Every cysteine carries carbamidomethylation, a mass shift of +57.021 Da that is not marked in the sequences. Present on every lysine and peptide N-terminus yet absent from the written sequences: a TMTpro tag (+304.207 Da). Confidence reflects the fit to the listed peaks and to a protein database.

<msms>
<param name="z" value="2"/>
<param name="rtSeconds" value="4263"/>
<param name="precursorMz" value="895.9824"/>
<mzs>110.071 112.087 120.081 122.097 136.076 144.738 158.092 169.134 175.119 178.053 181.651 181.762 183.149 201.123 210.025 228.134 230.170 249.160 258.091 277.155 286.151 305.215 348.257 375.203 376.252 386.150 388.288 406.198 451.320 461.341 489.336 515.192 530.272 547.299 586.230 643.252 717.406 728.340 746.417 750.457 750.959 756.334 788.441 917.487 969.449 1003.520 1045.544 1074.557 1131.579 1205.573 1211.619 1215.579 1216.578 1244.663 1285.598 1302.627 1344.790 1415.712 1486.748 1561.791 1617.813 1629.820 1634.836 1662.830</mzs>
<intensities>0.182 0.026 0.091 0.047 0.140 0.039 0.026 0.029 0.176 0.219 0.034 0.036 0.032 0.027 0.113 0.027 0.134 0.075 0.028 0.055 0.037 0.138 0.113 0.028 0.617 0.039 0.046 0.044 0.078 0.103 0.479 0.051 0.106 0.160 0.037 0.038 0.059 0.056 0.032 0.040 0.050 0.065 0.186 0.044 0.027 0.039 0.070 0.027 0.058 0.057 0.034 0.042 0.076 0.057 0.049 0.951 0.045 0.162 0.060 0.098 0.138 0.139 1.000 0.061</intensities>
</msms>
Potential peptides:
1) AIPCQEAGLPFQR | high, 99%
PTMs: only the fixed ones
Elemental formula: C73[13C]7H128N20[15N]2O22S
Calculated mass: 1789.9470 Da
Precursor mass error: +1.8 ppm
Intensity explained: 55%
Species: Mus musculus
Measured neutral mass: 1789.950 Da
Order taken from the database: P10-Q12
Fragment assignments:
mz,ion
175.119,y(1)
547.299,y(4)
717.406,y(6)
788.441,y(7)
917.487,y(8)
1045.544,y(9)
1205.573,y(10)
1302.627,y(11)
1415.712,y(12)
376.252,b(1)
489.336,b(2)
746.417,b(4)
1003.520,b(6)
1074.557,b(7)
1131.579,b(8)
1244.663,b(9)
158.092,y(1)-NH3
286.151,y(2)-NH3
530.272,y(4)-NH3
1285.598,y(11)-NH3
348.257,a(1)
461.341,a(2)
258.091,int PC
386.150,int PCQ
515.192,int PCQE
586.230,int PCQEA
643.252,int PCQEAG
112.087,imm R-NH3
120.081,imm F
305.215,whole tag

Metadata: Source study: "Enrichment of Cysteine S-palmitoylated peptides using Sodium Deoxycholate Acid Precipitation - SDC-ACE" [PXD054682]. The study's record names Acyrthosiphon pisum and Mus musculus. Sample conditions: material: tissue membrane protein fraction (pooled TMT mix of six tissues); tmt channels: kidney, heart, brain, liver, brown adipose tissue, white adipose tissue (2 replicates each), tissue mixture; extract: SDC-ACE enriched de-palmitoylated peptides; method: TMTpro labelling, high pH RP fractionation, Orbitrap Exploris 480, HCD; fraction: high pH fraction 04. enzyme=trypsin. The data were collected using HCD fragmentation.